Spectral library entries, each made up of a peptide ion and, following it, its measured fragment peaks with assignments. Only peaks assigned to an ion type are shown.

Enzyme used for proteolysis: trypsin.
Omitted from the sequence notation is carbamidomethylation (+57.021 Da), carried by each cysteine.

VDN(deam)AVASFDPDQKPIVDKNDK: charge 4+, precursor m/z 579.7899
-----
1056.6080  9 y9
928.5089  100 y8
718.3802  20 y6
619.3086  24 y5
571.2737  6 b6
553.3383  6 PIVDK internal
504.2764  30 y4
469.2417  45 PDQK internal
421.1725  9 ASFD internal
401.1651  34 b4
383.1555  7 b4-H2O
376.1837  23 y3
373.1723  12 a4
357.1770  6 N(deam)AVA internal
350.1336  9 SFD internal
341.1449  50 PDQ internal
330.1288  40 b3
328.1154  5 DPD internal
302.0981  50 DN(deam)A internal
286.1392  25 N(deam)AV internal
262.1397  9 y2
215.1028  39 b2
187.1078  33 a2
-----
Match confidence: confident, 99%